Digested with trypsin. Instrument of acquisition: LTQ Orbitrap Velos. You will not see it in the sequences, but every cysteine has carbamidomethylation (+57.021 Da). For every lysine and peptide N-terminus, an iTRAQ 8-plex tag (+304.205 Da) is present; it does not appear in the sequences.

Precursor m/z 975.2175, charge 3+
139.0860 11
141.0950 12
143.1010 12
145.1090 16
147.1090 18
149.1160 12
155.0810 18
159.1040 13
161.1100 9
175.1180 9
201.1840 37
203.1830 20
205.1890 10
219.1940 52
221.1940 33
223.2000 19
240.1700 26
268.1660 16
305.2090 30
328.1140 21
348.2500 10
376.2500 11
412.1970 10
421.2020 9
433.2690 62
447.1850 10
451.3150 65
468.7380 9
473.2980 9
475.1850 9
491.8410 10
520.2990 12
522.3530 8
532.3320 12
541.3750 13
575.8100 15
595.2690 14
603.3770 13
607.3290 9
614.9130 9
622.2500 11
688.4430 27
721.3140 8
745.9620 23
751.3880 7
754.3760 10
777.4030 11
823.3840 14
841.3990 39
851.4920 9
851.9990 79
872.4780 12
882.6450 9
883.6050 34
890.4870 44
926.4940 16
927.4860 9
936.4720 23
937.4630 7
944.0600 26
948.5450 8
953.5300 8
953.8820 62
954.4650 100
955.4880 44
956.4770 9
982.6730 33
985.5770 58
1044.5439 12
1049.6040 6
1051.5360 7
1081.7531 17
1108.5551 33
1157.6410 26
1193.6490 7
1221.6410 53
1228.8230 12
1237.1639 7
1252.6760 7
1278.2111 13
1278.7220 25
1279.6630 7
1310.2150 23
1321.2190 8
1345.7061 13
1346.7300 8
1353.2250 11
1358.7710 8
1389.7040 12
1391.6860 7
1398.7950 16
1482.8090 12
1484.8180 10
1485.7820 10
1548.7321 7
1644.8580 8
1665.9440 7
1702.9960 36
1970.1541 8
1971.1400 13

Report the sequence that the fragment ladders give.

A precursor at m/z 975.2175 with charge 3+ means a neutral mass of 2922.631 Da.

y-ion series, C-terminus onward, starting at 19.018 (water plus a proton):
y1 451.3150: +432.2972 = K(+304.21)
y2 883.6050: +432.2900 = K(+304.21)
y3 982.6730: +99.0680 = V
y4 1081.7531: +99.0801 = V
y5 1228.8230: +147.0699 = F
y 1702.9960: +474.1730 = residues left unassigned
y 1970.1541: +267.1581 = residues left unassigned
From the end of the y ladder to the whole peptide (MH+): 953.48 = residues left unassigned

We read the b series from the N-terminus, starting from a proton (1.007):
b1 433.2690: +432.2617 = Q with the terminal +304.21
b2 520.2990: +87.0300 = S
b3 607.3290: +87.0300 = S
b4 754.3760: +147.0470 = M(+15.99)
b5 841.3990: +87.0230 = S
b7 1051.5360: +210.1370 = a gap that fits L/I + P (order open)
b8 1108.5551: +57.0191 = G
b9 1221.6410: +113.0859 = L/I
b 1548.7321: +327.0911 = residues left unassigned

Given the precursor mass, the b ion at 841.3990 and the y ion at 1970.1541 break bonds that are 113.09 apart: L/I
Given the precursor mass, the b ion at 1051.5360 and the y ion at 1970.1541 break bonds that are 97.04 apart: P
Given the precursor mass, the b ion at 1548.7321 and the y ion at 1228.8230 break bonds that are 147.09 apart: F

Combined: QSSM[Oxidation]SLPGL<gap 327.0911>FFVVKK. These steps give only the mass of each gap. L = Leu or Ile.

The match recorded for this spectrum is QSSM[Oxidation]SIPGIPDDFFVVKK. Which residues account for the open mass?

PDD accounts for the 327.0911 gap (calc. 327.107).
Whole peptide: calculated 2922.629 Da, measured 2922.631.

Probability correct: 99%
Assigned peaks: y9++ (851.9990) | y1 (451.3150) | b1 (433.2690) | p-CH4SO+++ (953.8820) | y12++ (985.5770) | b9 (1221.6410) | b6-CH4SO (890.4870) | b5 (841.3990) | y9 (1702.9960) | y2 (883.6050) | y3 (982.6730) | b8 (1108.5551) | whole tag (305.2090) | y6++ (688.4430) | b9-CH4SO (1157.6410) | y7++ (745.9620) | b6-H2O (936.4720) | internal-PDD (328.1140) | y4 (1081.7531) | internal-IPG (268.1660) | internal-PGIPDD (595.2690) | b5-H2O (823.3840) | y4++ (541.3750) | b2 (520.2990) | y5 (1228.8230) | internal-PDDFF (622.2500) | b5-CH4SO (777.4030) | b4 (754.3760) | y3++ (491.8410) | y5++ (614.9130) | b3 (607.3290) | y12 (1970.1541) | internal-PDDFFV (721.3140) | b6-NH3 (937.4630) | y16-H2O++ (1193.6490) | b17++ (1237.1639) | b12 (1548.7321) | b7 (1051.5360)